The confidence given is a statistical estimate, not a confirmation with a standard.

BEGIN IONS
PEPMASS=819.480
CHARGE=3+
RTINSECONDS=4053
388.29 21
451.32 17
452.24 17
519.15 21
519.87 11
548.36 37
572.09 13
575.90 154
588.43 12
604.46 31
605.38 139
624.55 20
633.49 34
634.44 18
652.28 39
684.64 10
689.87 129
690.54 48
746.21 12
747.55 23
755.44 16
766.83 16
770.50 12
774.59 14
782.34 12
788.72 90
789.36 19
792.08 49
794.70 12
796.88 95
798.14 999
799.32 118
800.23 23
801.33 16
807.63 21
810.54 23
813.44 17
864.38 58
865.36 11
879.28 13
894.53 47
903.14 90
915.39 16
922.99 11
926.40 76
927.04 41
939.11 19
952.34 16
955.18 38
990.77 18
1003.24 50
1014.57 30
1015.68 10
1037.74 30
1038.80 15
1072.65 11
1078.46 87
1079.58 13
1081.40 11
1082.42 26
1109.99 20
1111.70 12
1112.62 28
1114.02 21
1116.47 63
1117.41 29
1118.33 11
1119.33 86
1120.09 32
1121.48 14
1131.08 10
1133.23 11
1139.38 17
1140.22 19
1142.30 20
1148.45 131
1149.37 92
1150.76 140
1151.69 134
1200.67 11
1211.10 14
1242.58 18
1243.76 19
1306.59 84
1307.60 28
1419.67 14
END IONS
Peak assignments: y2 = 548.36, y3 = 605.38, y4 = 1037.74, y5 = 1150.76, y5^2+ = 575.90, y6^2+ = 633.49, y7^2+ = 689.87, y8^2+ = 747.55, y9^2+ = 796.88, y11^2+ = 903.14, y13^2+ = 1003.24, b3 = 652.28, b5 = 864.38, b7 = 1078.46, b9 = 1306.59, b11^2+ = 926.40, b12^2+ = 955.18, b5 M+1 = 865.36, y4 M+1 = 1038.80, b7 M+1 = 1079.58, b9 M+1 = 1307.60
Possible sequences:
  (tmtpro)-M(ox)SLPDVDLDLK(tmtpro)GPK(tmtpro) (99%)
Chemical formula: C91[13C]21H189N19[15N]6O32S; Calculated monoisotopic mass: 2455.4178 Da; Intensity explained: 33%; Backbone bonds with an ion: 10 of 13; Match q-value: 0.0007; Protein match: Neuroblast differentiation-associated protein AHNAK (AHNAK, Q09666); Residues: 1067-1080; Taxon: Homo sapiens; Precursor neutral mass: 2455.418 Da

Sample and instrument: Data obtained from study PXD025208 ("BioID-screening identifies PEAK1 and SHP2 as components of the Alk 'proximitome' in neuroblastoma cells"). The origin of the sample is Homo sapiens. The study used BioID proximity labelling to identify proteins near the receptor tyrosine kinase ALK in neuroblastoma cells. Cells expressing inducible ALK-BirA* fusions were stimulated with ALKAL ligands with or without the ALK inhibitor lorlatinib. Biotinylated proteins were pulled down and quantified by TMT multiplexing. Digest: trypsin. MS instrument: Orbitrap Fusion Lumos | fragmentation: CID. Fragment tolerance: 0.5 m/z.